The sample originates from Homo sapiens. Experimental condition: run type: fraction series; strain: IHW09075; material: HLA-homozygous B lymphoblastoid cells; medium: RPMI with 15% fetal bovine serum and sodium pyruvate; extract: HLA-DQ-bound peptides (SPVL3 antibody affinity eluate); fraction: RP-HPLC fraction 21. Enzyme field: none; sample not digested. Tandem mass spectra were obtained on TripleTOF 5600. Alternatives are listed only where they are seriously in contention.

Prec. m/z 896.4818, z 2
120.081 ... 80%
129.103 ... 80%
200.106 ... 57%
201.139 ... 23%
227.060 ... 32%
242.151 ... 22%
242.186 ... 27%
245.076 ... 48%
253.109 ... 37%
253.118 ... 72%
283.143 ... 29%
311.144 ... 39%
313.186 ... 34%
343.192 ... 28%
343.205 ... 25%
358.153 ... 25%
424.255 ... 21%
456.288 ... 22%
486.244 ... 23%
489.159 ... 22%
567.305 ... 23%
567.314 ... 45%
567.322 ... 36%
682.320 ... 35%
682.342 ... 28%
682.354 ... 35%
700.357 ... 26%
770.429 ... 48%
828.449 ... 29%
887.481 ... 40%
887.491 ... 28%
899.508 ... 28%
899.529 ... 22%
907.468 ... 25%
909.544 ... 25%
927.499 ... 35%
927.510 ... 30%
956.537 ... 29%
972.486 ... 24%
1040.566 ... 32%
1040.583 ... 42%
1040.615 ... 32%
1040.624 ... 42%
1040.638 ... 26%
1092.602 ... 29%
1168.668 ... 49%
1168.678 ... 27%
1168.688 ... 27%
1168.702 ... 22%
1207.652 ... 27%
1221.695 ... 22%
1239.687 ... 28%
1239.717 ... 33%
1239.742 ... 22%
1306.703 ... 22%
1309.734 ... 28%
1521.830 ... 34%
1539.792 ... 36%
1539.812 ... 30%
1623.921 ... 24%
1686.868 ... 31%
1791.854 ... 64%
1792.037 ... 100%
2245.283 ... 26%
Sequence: EDLKVDKVIQAQTAFS
Est. probability: 0.99
Elemental formula: C79H130N20O27; Monoisotopic mass: 1790.9414 Da; Precursor mass error: +4.2 ppm; Bonds covered: 12 of 15; Taxon: Homo sapiens; Observed mass: 1790.949 Da; Residues whose order the peaks leave open: E1-D2, Q12-A14
Annotated peaks:
120.081 ... 80% F immonium
129.103 ... 80% unknown
200.106 ... 57% unknown
201.139 ... 23% unknown
227.060 ... 32% b2-H2O
242.151 ... 22% unknown
242.186 ... 27% unknown
245.076 ... 48% b2
253.109 ... 37% unknown
253.118 ... 72% y2
283.143 ... 29% unknown
311.144 ... 39% unknown
313.186 ... 34% int(IQA)
343.192 ... 28% int(KVD)
343.205 ... 25% unknown
358.153 ... 25% b3
424.255 ... 21% unknown
456.288 ... 22% unknown
486.244 ... 23% b4
489.159 ... 22% unknown
567.305 ... 23% unknown
567.314 ... 45% b5-H2O
567.322 ... 36% unknown
682.320 ... 35% unknown
682.342 ... 28% b6-H2O
682.354 ... 35% unknown
700.357 ... 26% b6
770.429 ... 48% b14++
828.449 ... 29% b7
887.481 ... 40% p-H2O++
887.491 ... 28% unknown
899.508 ... 28% a8
899.529 ... 22% unknown
907.468 ... 25% unknown
909.544 ... 25% unknown
927.499 ... 35% unknown
927.510 ... 30% b8
956.537 ... 29% unknown
972.486 ... 24% unknown
1040.566 ... 32% unknown
1040.583 ... 42% b9
1040.615 ... 32% unknown
1040.624 ... 42% unknown
1040.638 ... 26% unknown
1092.602 ... 29% y10
1168.668 ... 49% b10
1168.678 ... 27% unknown
1168.688 ... 27% unknown
1168.702 ... 22% unknown
1207.652 ... 27% y11
1221.695 ... 22% b11-H2O
1239.687 ... 28% b11
1239.717 ... 33% unknown
1239.742 ... 22% unknown
1306.703 ... 22% y12
1309.734 ... 28% unknown
1521.830 ... 34% b14-H2O
1539.792 ... 36% unknown
1539.812 ... 30% b14
1623.921 ... 24% unknown
1686.868 ... 31% b15
1791.854 ... 64% unknown
1792.037 ... 100% unknown
2245.283 ... 26% unknown